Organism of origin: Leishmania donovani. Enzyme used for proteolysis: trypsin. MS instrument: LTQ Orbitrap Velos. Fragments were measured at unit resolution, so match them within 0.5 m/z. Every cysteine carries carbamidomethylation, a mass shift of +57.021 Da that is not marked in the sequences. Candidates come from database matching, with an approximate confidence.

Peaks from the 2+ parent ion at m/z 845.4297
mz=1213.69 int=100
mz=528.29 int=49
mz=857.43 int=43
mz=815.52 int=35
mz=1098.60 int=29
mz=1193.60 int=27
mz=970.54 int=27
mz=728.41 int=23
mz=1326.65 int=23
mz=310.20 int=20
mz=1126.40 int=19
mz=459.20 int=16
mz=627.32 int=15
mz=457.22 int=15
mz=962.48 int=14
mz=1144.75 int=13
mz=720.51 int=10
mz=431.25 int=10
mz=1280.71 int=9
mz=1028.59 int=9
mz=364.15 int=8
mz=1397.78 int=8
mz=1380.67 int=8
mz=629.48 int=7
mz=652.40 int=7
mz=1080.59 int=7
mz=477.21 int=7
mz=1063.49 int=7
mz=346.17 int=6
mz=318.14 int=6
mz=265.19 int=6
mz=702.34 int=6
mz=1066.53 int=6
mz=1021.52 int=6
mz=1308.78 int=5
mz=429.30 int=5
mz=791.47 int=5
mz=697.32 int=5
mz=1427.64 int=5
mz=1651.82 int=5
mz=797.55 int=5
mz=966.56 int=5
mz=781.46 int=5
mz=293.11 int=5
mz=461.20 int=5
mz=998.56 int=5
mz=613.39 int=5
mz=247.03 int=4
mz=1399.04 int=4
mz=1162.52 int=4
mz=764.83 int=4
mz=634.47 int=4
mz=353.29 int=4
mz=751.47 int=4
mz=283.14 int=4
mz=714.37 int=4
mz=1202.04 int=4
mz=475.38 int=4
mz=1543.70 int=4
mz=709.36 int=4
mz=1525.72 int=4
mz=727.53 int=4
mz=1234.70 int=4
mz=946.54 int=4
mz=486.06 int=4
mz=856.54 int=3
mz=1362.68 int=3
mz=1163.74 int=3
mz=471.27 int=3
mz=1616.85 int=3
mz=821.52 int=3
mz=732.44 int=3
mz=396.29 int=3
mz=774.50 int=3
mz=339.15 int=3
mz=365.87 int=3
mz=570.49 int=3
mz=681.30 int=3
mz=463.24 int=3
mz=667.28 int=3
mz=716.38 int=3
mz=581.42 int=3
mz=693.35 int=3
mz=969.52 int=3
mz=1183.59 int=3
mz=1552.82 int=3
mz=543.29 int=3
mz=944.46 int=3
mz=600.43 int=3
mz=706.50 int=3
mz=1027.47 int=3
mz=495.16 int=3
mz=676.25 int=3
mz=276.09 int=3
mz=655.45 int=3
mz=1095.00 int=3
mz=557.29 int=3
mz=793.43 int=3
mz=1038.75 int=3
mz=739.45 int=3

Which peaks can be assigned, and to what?
1213.69 y10, 528.29 y4, 857.43 y7, 815.52 b7-18, 1098.60 y9, 970.54 y8, 728.41 y6, 1326.65 y11, 310.20 y2, 459.20 b4-18, 627.32 y5, 457.22 y3, 962.48 b8, 720.51 b6, 364.15 b3, 1397.78 y12, 1080.59 y9-18, 477.21 b4, 1063.49 b9, 346.17 b3-18, 265.19 a2, 702.34 b6-18, 1308.78 y11-18, 1162.52 b10, 1543.70 b13, 1525.72 b13-18, 1362.68 b12-18, 944.46 b8-18

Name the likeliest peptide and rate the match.
EYAIDQLETVAFYK
Confidence: confident, 99%
Other candidates: none close

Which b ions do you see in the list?
b3, b4, b6, b8, b9, b10 and b13.

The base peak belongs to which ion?
The peak at m/z 1213.69 is the ion y10, which here means the last 10 residues (DQLETVAFYK), charge 1+.